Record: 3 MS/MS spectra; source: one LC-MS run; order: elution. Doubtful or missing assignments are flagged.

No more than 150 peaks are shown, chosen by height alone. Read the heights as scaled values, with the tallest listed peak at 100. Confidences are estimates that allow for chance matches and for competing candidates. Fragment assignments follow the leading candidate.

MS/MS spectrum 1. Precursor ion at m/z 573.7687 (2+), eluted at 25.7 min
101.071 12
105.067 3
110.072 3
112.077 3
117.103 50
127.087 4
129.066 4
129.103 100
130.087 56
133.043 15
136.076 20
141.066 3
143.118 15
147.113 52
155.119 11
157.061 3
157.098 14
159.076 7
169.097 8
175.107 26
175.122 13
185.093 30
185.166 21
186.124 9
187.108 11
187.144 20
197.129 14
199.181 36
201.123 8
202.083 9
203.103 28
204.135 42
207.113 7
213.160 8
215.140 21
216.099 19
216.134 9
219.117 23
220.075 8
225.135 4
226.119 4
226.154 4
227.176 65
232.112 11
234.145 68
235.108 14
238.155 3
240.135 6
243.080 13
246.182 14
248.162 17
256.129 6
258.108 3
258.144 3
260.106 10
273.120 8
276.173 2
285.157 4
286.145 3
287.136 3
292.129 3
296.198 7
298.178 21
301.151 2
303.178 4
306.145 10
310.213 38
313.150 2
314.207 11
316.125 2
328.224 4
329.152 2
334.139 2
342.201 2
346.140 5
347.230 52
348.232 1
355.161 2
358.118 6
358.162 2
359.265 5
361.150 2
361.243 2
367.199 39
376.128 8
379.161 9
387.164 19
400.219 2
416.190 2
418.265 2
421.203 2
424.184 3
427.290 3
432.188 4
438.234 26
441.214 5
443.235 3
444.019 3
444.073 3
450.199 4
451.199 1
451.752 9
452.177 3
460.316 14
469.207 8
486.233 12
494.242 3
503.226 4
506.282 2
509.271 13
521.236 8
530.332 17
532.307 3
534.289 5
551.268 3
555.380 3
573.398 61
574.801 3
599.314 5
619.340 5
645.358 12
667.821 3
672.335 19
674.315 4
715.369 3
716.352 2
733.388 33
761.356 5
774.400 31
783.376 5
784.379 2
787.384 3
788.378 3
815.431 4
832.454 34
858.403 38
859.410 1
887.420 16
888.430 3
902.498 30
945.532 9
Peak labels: 129.10 -> y(1)-H2O; 130.09 -> y(1)-NH3; 133.04 -> imm C(cam); 136.08 -> imm Y; 147.11 -> y(1); 186.12 -> y(2)-H2O; 187.11 -> y(2)-NH3; 187.14 -> a(2); 197.13 -> b(2)-H2O; 204.14 -> y(2); 215.14 -> b(2); 301.15 -> y(5)++; 367.20 -> y(3); 432.19 -> b(4)
Proposed sequence: ITGC(+57.02)NFSYGK (65%) or anything else (35%)
Further peaks fit a co-eluting peptide: TTIVNSNAVTK [z=2] - 203.10 -> b(2); 248.16 -> y(2); 347.23 -> y(3); 418.27 -> y(4); 532.31 -> y(5); 619.34 -> y(6); 733.39 -> y(7); 832.45 -> y(8)

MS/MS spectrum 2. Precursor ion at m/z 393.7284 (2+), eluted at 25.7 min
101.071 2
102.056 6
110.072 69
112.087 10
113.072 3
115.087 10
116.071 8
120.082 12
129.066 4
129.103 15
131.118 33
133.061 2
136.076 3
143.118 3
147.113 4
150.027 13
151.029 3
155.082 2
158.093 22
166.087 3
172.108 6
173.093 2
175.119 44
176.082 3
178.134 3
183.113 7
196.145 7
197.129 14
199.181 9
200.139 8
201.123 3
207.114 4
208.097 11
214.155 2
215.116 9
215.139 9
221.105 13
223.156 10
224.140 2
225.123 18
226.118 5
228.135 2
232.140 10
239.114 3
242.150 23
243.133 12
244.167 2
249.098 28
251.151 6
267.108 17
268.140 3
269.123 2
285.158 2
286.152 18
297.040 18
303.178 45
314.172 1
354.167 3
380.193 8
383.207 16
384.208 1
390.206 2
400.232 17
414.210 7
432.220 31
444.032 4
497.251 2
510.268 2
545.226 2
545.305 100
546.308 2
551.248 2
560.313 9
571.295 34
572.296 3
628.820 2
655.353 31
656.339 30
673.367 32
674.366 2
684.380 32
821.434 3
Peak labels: 101.07 -> imm Q; 102.06 -> imm E; 112.09 -> imm R-NH3; 129.07 -> int AG; 158.09 -> y(1)-NH3; 175.12 -> y(1); 214.16 -> a(2); 215.12 -> y(2)-NH3; 215.14 -> int LE-CO; 224.14 -> b(2)-H2O; 225.12 -> b(2)-NH3; 232.14 -> y(2); 242.15 -> b(2); 243.13 -> int LE; 286.15 -> y(3)-NH3; 303.18 -> y(3); 314.17 -> int LEA; 414.21 -> y(4)-H2O; 432.22 -> y(4); 545.31 -> y(5); 546.31 -> y(5) iso1; 655.35 -> y(6)-H2O; 656.34 -> y(6)-NH3; 673.37 -> y(6); 674.37 -> y(6) iso1
Proposed sequence: IQLEAGR (98%)
Modified residues: none
Chemical formula: C33H59N11O11
Explained intensity: 48%
Protein match: Uncharacterized protein (HMPREF9195_01049, A0AA87TF90)
Residues: 546-552
Residues whose order the peaks leave open: none

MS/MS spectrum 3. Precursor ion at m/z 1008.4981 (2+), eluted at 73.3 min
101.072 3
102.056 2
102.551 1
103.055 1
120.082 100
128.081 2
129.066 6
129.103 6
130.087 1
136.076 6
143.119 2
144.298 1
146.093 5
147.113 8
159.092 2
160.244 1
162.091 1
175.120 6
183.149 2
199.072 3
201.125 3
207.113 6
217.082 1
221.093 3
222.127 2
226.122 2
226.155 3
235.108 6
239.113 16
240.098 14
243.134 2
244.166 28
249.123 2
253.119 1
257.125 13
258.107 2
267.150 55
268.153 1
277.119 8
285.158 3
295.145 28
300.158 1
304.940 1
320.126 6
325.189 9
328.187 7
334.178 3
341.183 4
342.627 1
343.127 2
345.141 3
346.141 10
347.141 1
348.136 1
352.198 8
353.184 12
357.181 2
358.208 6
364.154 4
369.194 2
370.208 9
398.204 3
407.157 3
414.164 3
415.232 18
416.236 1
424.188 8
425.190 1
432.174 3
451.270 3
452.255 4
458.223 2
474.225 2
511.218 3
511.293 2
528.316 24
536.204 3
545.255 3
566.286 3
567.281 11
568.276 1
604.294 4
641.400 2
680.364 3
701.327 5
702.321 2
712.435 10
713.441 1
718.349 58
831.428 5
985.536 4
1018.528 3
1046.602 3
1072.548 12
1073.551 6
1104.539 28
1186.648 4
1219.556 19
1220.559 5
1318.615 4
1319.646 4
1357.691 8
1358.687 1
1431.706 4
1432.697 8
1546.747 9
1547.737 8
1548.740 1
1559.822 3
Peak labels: no ion series assigned
Proposed sequence: not identified

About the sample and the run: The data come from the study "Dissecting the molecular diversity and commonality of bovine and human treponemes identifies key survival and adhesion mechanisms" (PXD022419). Experimental condition: material: cell pellet. Proteins were proteolysed with trypsin. Spectra were acquired on Q Exactive.